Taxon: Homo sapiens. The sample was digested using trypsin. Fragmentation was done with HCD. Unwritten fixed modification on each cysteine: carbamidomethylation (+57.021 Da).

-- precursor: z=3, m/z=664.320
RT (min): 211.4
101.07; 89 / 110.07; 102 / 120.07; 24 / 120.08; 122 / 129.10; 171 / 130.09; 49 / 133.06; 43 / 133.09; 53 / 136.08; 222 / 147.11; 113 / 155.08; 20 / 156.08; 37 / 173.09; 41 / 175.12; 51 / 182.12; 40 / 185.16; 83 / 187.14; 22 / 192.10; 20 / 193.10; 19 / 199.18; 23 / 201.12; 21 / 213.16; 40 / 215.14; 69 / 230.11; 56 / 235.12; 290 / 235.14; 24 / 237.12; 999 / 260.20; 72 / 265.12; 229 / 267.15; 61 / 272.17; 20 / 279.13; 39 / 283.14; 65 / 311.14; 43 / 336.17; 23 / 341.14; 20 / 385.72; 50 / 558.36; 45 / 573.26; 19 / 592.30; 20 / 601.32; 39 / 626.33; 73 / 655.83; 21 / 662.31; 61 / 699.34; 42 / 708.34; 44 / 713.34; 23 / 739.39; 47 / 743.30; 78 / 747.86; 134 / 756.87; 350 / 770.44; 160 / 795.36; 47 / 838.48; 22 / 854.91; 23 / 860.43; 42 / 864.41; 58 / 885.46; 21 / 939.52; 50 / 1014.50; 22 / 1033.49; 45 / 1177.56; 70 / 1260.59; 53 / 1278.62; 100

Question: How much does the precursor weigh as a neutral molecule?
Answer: With 1.00728 as the proton mass, (m/z − 1.00728) × 3 = 1989.938 Da.

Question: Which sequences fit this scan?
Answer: TYVDPHTYEDPN(+0.98)QAVLK
Match confidence: 95%
Close rivals: none close

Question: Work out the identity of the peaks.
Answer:
mz,ion
101.07,imm. Q
110.07,imm. H
129.10,y1-18
130.09,y1-17
136.08,imm. Y
147.11,y1
185.16,internal VL-28
213.16,internal VL
235.12,internal PH
237.12,a2
260.20,y2
265.12,b2
336.17,internal PHT
341.14,internal PN(+0.98)Q
385.72,y7^2+
558.36,y5
699.34,y12-18^2+
708.34,y12^2+
743.30,internal PHTYED
747.86,y13-18^2+
756.87,y13^2+
770.44,y7
854.91,y15-18^2+
885.46,y8
1014.50,y9
1177.56,y10
1278.62,y11

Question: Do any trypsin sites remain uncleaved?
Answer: None present.

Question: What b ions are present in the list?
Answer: b2.

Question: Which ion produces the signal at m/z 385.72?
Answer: m/z 385.72: y7^2+, the last 7 residues (PNQAVLK), charge 2+.